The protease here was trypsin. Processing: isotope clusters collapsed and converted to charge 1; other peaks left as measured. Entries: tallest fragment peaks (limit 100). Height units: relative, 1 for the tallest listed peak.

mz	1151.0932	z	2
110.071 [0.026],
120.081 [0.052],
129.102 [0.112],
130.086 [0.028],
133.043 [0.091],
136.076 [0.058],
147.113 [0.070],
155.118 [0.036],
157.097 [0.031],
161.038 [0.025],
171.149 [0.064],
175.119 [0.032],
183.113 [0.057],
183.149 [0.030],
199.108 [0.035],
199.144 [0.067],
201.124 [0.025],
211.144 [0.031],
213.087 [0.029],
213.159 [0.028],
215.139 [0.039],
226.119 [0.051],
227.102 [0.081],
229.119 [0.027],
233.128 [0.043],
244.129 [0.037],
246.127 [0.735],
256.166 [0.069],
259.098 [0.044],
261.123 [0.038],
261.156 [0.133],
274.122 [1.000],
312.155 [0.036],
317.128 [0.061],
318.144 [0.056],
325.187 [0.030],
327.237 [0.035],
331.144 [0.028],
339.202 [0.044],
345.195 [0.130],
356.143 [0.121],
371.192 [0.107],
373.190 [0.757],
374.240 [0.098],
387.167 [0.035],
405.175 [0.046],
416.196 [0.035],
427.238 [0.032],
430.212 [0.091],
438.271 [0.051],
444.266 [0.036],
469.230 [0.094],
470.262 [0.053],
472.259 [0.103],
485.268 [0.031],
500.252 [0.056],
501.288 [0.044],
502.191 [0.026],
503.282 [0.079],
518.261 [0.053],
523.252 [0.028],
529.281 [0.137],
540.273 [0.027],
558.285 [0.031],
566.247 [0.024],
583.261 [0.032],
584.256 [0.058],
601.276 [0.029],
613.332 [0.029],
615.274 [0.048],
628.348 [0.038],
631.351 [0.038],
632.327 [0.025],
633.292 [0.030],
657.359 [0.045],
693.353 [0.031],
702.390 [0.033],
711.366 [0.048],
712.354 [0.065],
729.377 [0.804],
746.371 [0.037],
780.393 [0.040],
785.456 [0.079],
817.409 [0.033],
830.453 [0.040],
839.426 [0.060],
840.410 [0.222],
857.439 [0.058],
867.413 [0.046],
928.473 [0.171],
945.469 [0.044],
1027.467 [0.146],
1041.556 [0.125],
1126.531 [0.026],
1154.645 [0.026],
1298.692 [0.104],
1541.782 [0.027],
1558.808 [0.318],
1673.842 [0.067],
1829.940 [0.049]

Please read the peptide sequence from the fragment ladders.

At charge 2+, a precursor m/z of 1151.0932 gives a neutral mass of 2300.172 Da.

y ladder, read from the C-terminal end, beginning with water plus a proton (19.018):
y1 147.113: +128.095 = K
y2 261.156: +114.043 = N
y3 374.240: +113.084 = L/I
y4 503.282: +129.042 = E
y5 632.327: +129.045 = E
y6 729.377: +97.050 = P
y7 857.439: +128.062 = Q
y8 928.473: +71.034 = A
y9 1041.556: +113.083 = L/I
y10 1154.645: +113.089 = L/I
y12 1298.692: +144.047 = possibly G + S (order not shown)
y14 1558.808: +260.116 = possibly L/I + M(+15.99), or P + Y (order not shown)
y15 1673.842: +115.034 = D
y ion 1829.940: +156.098 = possibly R, or G + V (order not shown)
Subtract the last y ion from the whole peptide (MH+): 471.24 = a gap, not read here

For the b series, read from the N-terminus and start from a proton (1.007):
b2 274.122: +273.115 = possibly C(+57.02) + L/I, or S + W (order not shown)
b3 373.190: +99.068 = V
b4 472.259: +99.069 = V
b5 529.281: +57.022 = G
b6 628.348: +99.067 = V

Combined: {273.115}VVGVD{260.116}{144.047}LLAQPEELNK. These steps give only the mass of each gap. Leu and Ile weigh the same, so both are written L.

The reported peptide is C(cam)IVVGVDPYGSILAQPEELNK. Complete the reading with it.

Gap 273.115 -> C(cam)I (273.115)
Gap 260.116 -> PY (260.116)
Gap 144.047 -> GS (144.053)
Calculated mass 2300.172 Da; observed 2300.172 Da.

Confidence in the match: 0.99
Identified fragments:
y_1-H2O	129.102
y_1-NH3	130.086
a_1	133.043
Imm-Y	136.076
y_1	147.113
internal VG	157.097
internal VV-CO	171.149
internal SI-H2O	183.113
internal PE-CO	199.108
internal VV	199.144
internal SI	201.124
internal DP	213.087
internal IV	213.159
internal QP	226.119
internal PE	227.102
internal PY-CO	233.128
y_2-NH3	244.129
a_2	246.127
internal VVG	256.166
internal PY	261.123
y_2	261.156
b_2	274.122
internal VDP	312.155
internal PYG	318.144
a_3	345.195
internal PEE	356.143
internal VGVD	371.192
b_3	373.190
y_3	374.240
internal PYGS	405.175
a_4	444.266
internal PEEL	469.230
b_4	472.259
y_4-H2O	485.268
a_5	501.288
y_4	503.282
internal PYGSI	518.261
b_5	529.281
b_6	628.348
y_5	632.327
y_6-H2O	711.366
y_6-NH3	712.354
y_6	729.377
y_7-H2O	839.426
y_7-NH3	840.410
y_7	857.439
y_8	928.473
y_9	1041.556
y_10	1154.645
y_12	1298.692
y_14-NH3	1541.782
y_14	1558.808
y_15	1673.842
y_17	1829.940